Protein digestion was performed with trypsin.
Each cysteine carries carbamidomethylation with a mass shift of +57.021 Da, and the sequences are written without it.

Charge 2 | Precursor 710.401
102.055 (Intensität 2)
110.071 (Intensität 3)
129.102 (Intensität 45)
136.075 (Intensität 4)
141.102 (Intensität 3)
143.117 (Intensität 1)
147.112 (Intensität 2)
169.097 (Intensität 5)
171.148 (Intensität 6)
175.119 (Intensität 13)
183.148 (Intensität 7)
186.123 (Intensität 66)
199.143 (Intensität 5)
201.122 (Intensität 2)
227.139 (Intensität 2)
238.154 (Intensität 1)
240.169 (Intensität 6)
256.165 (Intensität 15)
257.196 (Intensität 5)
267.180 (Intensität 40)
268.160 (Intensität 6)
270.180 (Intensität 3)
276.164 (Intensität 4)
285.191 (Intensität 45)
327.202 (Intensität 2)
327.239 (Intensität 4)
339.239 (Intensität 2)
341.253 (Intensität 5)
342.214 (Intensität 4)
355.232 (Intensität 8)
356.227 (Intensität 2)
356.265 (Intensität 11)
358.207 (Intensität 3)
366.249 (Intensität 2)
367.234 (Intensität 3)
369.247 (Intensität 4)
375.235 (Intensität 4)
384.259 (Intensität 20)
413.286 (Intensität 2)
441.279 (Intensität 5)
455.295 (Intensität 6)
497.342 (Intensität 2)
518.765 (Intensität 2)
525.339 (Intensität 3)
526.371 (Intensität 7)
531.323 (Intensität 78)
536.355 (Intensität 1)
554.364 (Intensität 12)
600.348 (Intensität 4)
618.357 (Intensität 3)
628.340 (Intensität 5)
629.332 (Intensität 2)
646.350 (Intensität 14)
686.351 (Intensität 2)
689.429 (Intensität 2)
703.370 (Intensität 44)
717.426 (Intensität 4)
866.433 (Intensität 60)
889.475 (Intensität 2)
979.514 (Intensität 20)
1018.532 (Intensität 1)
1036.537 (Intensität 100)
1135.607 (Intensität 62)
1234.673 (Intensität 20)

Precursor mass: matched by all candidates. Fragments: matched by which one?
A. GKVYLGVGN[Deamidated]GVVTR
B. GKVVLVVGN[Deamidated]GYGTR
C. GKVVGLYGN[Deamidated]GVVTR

Option C, GKVVGLYGN[Deamidated]GVVTR. The b and y ions that match come to 13 for A, 10 for B and 18 for C.

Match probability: 0.99
Matched peaks: 136.075 -> immonium Y, 169.097 -> b2-NH3, 171.148 -> internal VV-CO, 175.119 -> y1, 186.123 -> b2, 199.143 -> internal VV, 201.122 -> internal VT, 256.165 -> internal VVG, 257.196 -> a3, 267.180 -> b3-H2O, 270.180 -> internal VGL, 276.164 -> y2, 285.191 -> b3, 327.239 -> internal KVV, 356.265 -> a4, 358.207 -> y3-NH3, 366.249 -> b4-H2O, 367.234 -> b4-NH3, 369.247 -> internal VVGL, 375.235 -> y3, 384.259 -> b4, 413.286 -> a5, 441.279 -> b5, 526.371 -> a6, 531.323 -> y5, 536.355 -> b6-H2O, 554.364 -> b6, 628.340 -> y6-H2O, 646.350 -> y6, 689.429 -> a7, 703.370 -> y7, 717.426 -> b7, 866.433 -> y8, 889.475 -> b9, 979.514 -> y9, 1018.532 -> y10-H2O, 1036.537 -> y10, 1135.607 -> y11, 1234.673 -> y12